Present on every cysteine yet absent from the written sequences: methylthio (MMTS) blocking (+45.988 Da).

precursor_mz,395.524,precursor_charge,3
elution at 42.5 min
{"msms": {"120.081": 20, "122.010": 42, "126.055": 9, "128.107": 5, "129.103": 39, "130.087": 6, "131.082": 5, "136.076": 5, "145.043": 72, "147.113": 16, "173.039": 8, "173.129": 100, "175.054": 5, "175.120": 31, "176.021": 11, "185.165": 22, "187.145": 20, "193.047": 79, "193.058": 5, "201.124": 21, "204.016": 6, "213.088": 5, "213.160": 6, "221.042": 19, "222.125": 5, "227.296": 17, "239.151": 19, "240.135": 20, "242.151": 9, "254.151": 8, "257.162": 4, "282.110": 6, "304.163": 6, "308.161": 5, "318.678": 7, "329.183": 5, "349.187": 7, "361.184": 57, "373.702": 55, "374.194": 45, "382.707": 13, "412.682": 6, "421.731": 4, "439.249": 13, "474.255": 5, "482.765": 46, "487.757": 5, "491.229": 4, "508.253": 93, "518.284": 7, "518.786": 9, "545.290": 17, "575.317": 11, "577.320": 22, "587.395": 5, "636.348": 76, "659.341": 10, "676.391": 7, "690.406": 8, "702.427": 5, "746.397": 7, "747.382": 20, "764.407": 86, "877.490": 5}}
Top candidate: CASIQKFGER
ID confidence: 50%
Other possibilities: CASLQKFGER (50%)
Mass alone cannot separate the I and L versions.
Observed mass: 1183.550 Da
Annotated peaks, taking the likeliest candidate:
175.120 y1
304.163 y2
361.184 y3
508.253 y4
636.348 y5
318.678 y5(2+)
764.407 y6
382.707 y6(2+)
877.490 y7
439.249 y7(2+)
482.765 y8(2+)
518.284 y9(2+)
221.042 b2
491.229 y4-17
746.397 y6-18
747.382 y6-17
373.702 y6-18(2+)
374.194 y6-17(2+)
474.255 y8-17(2+)
122.010 a1
193.047 a2
173.129 int. SI-28
201.124 int. SI
242.151 int. IQ
257.162 int. QK
329.183 int. SIQ
120.081 imm. F
518.786 y9(2+) 13C

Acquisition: The sample derives from Arabidopsis thaliana. Conditions of this sample: strain: Col-0; material: seedlings, 7-day-old; extract: streptavidin pull-down of biotinylated proteins, on-bead trypsin digest. Proteolysis was carried out with trypsin. Recorded with HCD fragmentation (instrument: Orbitrap Exploris 480).